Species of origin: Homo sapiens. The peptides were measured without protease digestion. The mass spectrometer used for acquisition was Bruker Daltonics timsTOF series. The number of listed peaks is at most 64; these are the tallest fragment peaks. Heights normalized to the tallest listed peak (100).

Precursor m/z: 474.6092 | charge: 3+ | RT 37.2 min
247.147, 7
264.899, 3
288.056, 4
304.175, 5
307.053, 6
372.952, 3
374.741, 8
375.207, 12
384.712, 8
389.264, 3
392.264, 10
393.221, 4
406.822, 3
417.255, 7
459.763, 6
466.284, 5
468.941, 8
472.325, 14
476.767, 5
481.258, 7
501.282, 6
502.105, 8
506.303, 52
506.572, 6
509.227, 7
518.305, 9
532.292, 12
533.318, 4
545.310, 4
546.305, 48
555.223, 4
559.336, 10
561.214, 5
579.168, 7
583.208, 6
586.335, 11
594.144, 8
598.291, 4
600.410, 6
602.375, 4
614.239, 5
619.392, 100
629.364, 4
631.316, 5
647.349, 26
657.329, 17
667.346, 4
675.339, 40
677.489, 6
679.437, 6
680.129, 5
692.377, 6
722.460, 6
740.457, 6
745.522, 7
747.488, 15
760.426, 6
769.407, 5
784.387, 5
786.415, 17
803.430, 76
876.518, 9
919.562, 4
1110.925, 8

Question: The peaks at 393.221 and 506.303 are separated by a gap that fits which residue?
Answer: The observed gap, 113.082, agrees with the residue mass of leucine or isoleucine (L/I), 113.084.

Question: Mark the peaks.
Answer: b2 at 304.175, y3-H2O at 375.207, a3 at 389.264, y3 at 393.221, b3 at 417.255, p-NH3^3+ at 468.941, y4 at 506.303, a4 at 518.305, b4 at 546.305, y5-NH3 at 602.375, y5 at 619.392, a5 at 647.349, b5-H2O at 657.329, b5 at 675.339, y6 at 747.488, b6-NH3 at 786.415, b6 at 803.430, y7 at 876.518

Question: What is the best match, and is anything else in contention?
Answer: {"RFLEEKLIARF": "very strong, 99%"}

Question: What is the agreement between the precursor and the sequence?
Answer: Computed m/z 474.6136, giving -9.3 ppm error.

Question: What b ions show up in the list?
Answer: b2, b3, b4, b5 and b6.

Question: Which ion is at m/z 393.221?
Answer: The identity of the m/z 393.221 peak is y3: the last 3 residues (ARF), charge 1+.

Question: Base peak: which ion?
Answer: Assignment for m/z 619.392: y5, i.e. the last 5 residues (LIARF), charge 1+.